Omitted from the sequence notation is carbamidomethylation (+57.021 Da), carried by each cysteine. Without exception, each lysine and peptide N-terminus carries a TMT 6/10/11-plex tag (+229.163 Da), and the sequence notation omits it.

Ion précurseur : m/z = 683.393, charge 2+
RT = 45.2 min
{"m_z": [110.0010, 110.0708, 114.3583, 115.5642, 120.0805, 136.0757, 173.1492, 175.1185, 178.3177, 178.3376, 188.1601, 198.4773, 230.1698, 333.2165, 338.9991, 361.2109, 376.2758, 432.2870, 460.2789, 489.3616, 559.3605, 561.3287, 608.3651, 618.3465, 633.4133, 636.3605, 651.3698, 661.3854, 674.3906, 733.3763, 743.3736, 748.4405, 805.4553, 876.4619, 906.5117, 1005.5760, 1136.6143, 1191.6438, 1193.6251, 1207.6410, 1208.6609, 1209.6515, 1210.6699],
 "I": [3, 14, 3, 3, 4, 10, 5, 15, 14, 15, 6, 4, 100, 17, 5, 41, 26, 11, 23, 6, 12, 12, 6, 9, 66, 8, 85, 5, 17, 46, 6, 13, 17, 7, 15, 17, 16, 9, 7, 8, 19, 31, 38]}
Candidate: MVTGN(deam)GSLK, probability 99%
Modifications: deamidation on N5 | Calculated monoisotopic mass: 1364.7739 Da | Cleavages seen: 7 of 8 | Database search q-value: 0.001 | Protein: DNA mismatch repair protein Msh6 (MSH6, P52701) | Observed mass: 1364.771 Da | Residues whose order the peaks leave open: G6-S7
Ion assignments: {"cleaved tag": 230.1698, "y4+": 633.4133, "b5+": 733.3763, "b1+": 361.2109, "y1+": 376.2758, "b2+": 460.2789, "y8+": 1005.5760, "y6+": 805.4553, "parent-H2O++": 674.3906, "a1+": 333.2165, "y7+": 906.5117, "y5+": 748.4405, "y3-NH3+": 559.3605, "b3+": 561.3287, "a2+": 432.2870, "b4+": 618.3465, "y2+": 489.3616}

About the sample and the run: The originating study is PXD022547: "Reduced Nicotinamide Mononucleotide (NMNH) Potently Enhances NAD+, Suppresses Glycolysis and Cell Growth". Organism: Homo sapiens. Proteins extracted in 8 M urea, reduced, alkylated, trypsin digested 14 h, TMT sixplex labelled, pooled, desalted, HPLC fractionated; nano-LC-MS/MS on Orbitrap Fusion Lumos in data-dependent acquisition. Conditions of this sample: material: cultured cells. Proteolytic enzyme: trypsin. How were the spectra acquired? On Orbitrap Fusion Lumos, using HCD.